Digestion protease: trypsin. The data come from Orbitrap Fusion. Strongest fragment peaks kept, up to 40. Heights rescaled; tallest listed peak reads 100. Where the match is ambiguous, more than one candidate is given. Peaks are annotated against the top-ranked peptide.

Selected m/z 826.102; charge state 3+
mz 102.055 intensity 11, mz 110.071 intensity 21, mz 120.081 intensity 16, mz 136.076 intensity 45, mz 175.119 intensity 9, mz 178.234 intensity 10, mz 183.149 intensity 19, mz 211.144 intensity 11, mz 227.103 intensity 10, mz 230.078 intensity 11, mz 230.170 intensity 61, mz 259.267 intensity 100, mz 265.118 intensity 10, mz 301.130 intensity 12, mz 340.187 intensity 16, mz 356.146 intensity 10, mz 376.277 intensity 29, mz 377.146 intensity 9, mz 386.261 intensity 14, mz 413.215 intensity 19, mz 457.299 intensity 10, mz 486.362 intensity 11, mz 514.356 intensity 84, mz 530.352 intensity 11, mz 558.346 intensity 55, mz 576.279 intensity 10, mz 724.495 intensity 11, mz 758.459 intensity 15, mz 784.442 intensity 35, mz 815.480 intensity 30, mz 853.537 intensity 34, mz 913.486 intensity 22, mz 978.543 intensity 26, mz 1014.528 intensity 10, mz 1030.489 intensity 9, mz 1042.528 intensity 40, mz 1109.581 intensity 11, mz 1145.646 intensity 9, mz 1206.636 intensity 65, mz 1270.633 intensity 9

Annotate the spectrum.
y1 175.119, y6 758.459, y7 815.480, y8 978.543, y9 1109.581, y10 1206.636, b3 457.299, b4 558.346, b6 784.442, b7 913.486, b8 1042.528, b10 1270.633, y18-NH3(2+) 1030.489, a4 530.352, a8 1014.528, internal PL-CO 183.149, internal PL 211.144, internal PE 227.103, internal PEE 356.146, E immonium 102.055, Y immonium 136.076, whole tag 230.170

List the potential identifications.
* [TMT6plex]-VAGTPEEEVEPMYGPLYLPR (90%)

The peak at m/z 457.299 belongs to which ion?
m/z 457.299 is due to b3, that is, the first 3 residues (VAG), charge 1+.

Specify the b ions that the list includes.
b3, b4, b6, b7, b8 and b10.